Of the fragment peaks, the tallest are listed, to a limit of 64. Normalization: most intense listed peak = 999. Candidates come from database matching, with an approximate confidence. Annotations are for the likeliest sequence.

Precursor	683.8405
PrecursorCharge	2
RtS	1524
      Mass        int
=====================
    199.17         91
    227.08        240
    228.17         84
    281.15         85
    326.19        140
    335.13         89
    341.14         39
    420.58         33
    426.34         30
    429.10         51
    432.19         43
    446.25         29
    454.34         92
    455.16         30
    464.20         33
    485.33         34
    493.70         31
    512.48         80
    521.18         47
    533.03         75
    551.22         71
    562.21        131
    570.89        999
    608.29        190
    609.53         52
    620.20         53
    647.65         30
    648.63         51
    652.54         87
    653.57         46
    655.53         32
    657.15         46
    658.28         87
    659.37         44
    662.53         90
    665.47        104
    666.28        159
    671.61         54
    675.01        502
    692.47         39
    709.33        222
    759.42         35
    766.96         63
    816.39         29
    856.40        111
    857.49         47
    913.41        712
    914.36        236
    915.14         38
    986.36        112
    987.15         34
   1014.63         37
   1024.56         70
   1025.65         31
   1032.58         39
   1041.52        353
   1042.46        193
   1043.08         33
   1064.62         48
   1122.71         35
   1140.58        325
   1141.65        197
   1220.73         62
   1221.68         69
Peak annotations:
335.13 → y3 +GMK
464.20 → y4 +E
551.22 → y5 +S
608.29 → y6 +G
709.33 → y7 +T
856.40 → y8 +M[Oxidation]
913.41 → y9 +G
1041.52 → y10 +Q
1140.58 → y11 +V
570.89 → y11^2
227.08 → b2 +II
326.19 → b3 +V
454.34 → b4 +Q
658.28 → b6 +GM[Oxidation]
759.42 → b7 +T
816.39 → b8 +G
1032.58 → b10 +SE
1220.73 → b12 +GM
446.25 → y4-H2O
1024.56 → y10-NH3
512.48 → y10-H2O^2
1014.63 → b10-H2O
199.17 → a2
426.34 → a4
675.01 → prec-H2O^2
455.16 → b4 M+1
659.37 → b6 M+1
857.49 → y8 M+1
914.36 → y9 M+1
1025.65 → y10-NH3 M+1
1042.46 → y10 M+1
1141.65 → y11 M+1
Likeliest peptide: IIVQGM[Oxidation]TGSEGMK 99%
PTMs: oxidation on M6
Formula: C56H99N15O20S2
Theoretical neutral mass: 1365.6632 Da
Error: +2.4 ppm
Matched intensity: 74%
Bond coverage: 10 of 12
From protein: Succinate--CoA ligase [ADP-forming] subunit alpha (sucD, U1EX27)
Species: Cutibacterium granulosum
Precursor neutral mass: 1365.666 Da

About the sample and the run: Sampled organism(s): Cutibacterium granulosum DSM 20700. The proteins had been digested by trypsin. Fragmentation by CID; spectra measured on Orbitrap Fusion Lumos. MS2 resolution: low (0.5 m/z tolerance).